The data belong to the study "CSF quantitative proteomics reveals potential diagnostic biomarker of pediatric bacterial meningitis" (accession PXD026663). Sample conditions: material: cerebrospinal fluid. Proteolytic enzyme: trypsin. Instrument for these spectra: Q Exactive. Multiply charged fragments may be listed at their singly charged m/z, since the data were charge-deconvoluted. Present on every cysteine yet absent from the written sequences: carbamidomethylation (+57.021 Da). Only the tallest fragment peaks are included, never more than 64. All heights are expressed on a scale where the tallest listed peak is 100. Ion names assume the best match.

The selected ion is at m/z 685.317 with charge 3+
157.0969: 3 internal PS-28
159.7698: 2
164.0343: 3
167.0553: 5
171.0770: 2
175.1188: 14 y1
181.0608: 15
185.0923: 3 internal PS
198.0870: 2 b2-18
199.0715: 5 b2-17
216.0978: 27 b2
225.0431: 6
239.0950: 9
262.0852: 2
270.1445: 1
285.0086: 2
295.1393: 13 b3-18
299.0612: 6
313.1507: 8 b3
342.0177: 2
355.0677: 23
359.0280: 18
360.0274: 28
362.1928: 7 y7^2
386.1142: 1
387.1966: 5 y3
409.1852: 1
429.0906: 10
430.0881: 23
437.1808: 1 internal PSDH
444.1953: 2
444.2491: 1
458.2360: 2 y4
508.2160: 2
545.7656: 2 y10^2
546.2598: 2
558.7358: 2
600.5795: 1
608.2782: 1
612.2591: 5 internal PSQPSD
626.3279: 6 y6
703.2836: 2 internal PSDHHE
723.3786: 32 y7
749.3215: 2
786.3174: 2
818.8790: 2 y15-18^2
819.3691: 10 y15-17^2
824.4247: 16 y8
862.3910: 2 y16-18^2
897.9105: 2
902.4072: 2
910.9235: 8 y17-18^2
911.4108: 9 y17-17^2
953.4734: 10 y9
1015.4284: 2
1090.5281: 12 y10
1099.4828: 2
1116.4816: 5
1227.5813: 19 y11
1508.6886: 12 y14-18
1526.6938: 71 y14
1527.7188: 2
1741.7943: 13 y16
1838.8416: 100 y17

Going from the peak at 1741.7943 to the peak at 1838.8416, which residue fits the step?
A gap of 97.0473 fits proline (P), residue mass 97.0528.

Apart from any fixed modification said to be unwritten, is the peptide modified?
No, there is none to report.

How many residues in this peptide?
19 amino acid residues.

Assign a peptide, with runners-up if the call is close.
SQPSQPSDHHETPPAAPDR (prob. 0.99)

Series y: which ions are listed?
y1, y3, y4, y6, y7, y8, y9, y10, y11, y14, y16 and y17.

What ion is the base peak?
m/z 1838.8416 is due to y17, that is, the last 17 residues (PSQPSDHHETPPAAPDR), charge 1+.